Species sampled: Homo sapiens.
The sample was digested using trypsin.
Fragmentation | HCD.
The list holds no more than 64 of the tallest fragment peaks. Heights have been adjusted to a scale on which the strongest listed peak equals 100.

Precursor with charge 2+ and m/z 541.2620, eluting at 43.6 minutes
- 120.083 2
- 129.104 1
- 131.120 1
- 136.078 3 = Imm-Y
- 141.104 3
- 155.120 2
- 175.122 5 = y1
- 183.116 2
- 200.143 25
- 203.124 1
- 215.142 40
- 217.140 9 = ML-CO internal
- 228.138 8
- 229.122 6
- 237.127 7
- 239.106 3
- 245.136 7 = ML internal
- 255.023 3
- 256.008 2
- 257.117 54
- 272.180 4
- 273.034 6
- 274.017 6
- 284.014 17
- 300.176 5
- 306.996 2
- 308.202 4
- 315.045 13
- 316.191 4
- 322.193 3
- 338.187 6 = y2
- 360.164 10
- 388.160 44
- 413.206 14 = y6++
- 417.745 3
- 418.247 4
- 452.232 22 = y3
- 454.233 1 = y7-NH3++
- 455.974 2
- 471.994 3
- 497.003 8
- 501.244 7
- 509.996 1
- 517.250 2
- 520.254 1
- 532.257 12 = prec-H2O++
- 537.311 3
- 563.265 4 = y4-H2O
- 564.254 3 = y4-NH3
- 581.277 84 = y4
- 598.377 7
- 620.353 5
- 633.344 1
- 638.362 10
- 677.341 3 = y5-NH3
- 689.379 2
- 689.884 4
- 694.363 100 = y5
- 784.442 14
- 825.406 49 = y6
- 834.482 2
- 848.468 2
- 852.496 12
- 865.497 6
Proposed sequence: [Carbamyl]-NVMLENYR (confidence 0.99)
Modifications: carbamylation on the N-terminus; Calculated mass: 1080.5022 Da; Share of listed intensity explained: 46%; Backbone bonds with an ion: 6 of 7